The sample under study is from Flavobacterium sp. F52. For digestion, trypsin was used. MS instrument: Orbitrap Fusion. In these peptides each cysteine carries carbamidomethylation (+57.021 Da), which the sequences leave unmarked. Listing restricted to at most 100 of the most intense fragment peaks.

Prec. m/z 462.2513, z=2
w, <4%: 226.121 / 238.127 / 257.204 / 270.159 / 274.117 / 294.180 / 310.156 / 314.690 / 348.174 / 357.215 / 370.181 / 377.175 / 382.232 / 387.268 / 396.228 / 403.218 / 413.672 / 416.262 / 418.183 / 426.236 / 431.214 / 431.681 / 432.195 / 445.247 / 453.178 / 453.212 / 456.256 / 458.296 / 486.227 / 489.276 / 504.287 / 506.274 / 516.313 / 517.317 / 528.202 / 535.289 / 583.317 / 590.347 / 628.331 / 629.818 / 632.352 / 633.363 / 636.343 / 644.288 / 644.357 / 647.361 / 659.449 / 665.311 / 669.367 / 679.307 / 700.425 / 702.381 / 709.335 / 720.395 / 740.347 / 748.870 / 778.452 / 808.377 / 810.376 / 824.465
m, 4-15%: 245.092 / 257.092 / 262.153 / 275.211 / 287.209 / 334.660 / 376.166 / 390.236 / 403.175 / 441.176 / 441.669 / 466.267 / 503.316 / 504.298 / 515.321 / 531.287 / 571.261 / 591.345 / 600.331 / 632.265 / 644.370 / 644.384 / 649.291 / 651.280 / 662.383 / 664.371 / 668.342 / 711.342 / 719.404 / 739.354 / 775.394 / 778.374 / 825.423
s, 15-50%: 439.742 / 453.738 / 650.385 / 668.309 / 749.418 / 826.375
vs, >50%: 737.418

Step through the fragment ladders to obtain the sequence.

Given a precursor m/z of 462.2513 and a charge of 2+, the neutral mass equals 922.488 Da.

y ions in order from the C-terminus, measured from water plus a proton (19.018):
y2 275.211: +256.193 = maybe K + K
y3 390.236: +115.025 = D
y4 503.316: +113.080 = L/I
y5 650.385: +147.069 = F
y6 737.418: +87.033 = S
Last y ion to whole peptide (MH+): 186.08 = W

Series: b; read from: N-terminus; start: a proton (1.007):
b2 274.117: +273.110 = a gap consistent with C(+57.02) + L/I, or S + W
b? 649.291: +375.174 = an unread stretch
Final b -> MH+ less water: 256.19 = maybe K + K

The steps fix WSFLD[256.193 Da], where a mass stands for residues that they leave open. Read L as L or I.

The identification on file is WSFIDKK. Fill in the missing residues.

The gap of 256.193 is KK, calculated 256.190.
Calculated mass 922.491 Da; observed 922.488 Da.

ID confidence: secure, 99%
What each peak is: 274.117 -> b2 | 275.211 -> y2 | 390.236 -> y3 | 403.175 -> b3-H2O | 453.738 -> parent-NH3(2+) | 503.316 -> y4 | 633.363 -> y5-NH3 | 649.291 -> b5 | 650.385 -> y5 | 719.404 -> y6-H2O | 720.395 -> y6-NH3 | 737.418 -> y6